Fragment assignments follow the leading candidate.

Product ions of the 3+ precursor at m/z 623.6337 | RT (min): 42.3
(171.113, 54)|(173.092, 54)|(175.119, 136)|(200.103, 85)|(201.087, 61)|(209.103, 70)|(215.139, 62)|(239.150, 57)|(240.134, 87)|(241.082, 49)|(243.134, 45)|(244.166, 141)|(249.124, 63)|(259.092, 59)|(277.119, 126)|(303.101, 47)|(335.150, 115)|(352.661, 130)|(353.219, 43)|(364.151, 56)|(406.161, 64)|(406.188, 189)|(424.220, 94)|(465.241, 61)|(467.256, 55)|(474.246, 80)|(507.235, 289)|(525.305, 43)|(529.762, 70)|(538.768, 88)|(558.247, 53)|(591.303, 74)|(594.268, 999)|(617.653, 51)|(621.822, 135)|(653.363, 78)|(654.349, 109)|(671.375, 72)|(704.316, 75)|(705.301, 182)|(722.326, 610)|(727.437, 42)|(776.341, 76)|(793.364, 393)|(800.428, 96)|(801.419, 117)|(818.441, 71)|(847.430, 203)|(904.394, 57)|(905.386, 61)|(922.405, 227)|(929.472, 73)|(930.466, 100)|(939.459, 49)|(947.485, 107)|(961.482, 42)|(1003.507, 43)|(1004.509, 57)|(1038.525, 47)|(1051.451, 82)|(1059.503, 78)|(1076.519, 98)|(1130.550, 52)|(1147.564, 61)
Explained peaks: 173.092 = internal TA; 175.119 = y1; 200.103 = internal AQ; 201.087 = internal AE; 215.139 = internal LT; 239.150 = b2-H2O; 240.134 = b2-NH3; 241.082 = internal EE-H2O; 249.124 = internal EF-CO; 259.092 = internal EE; 277.119 = internal EF; 335.150 = y2; 352.661 = y6-H2O^2; 353.219 = b3-NH3; 406.161 = internal EFE; 406.188 = y3; 465.241 = b8-H2O^2; 474.246 = b8^2; 507.235 = y4; 525.305 = b5-NH3; 529.762 = b9-H2O^2; 538.768 = b9^2; 594.268 = y5; 653.363 = b6-H2O; 654.349 = b6-NH3; 671.375 = b6; 704.316 = y6-H2O; 705.301 = y6-NH3; 722.326 = y6; 776.341 = y7-NH3; 793.364 = y7; 800.428 = b7-H2O; 801.419 = b7-NH3; 818.441 = b7; 904.394 = y8-H2O; 905.386 = y8-NH3; 922.405 = y8; 929.472 = b8-H2O; 930.466 = b8-NH3; 947.485 = b8; 1051.451 = y9; 1059.503 = b9-NH3; 1076.519 = b9; 1147.564 = b10
Best candidate: QKLTAEFEEAQSTAC(cam)R
P(correct): 0.99
Chemical formula: C77H125N23O29S | Explained intensity: 81% | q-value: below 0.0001

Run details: The analysed material came from Cricetulus griseus. A non-antibody-producing CHO-K1GS cell line was grown in shake flasks to compare the proteome of exponential and stationary growth phases. Cells were harvested at 96 h (exponential, n = 4 flasks) and at 168 h (stationary, n = 4 flasks) after seeding. Sample details: strain: CHO-K1GS (non-antibody producing); material: cell pellet; medium: CD FortiCHO with 4 mM L-glutamine; treatment: cycloheximide before harvest; dose: 100 µg/ml for 5 min; time: 96 h (exponential phase). Enzymatic digestion was performed using trypsin. Instrument: Orbitrap Eclipse; fragmentation: HCD.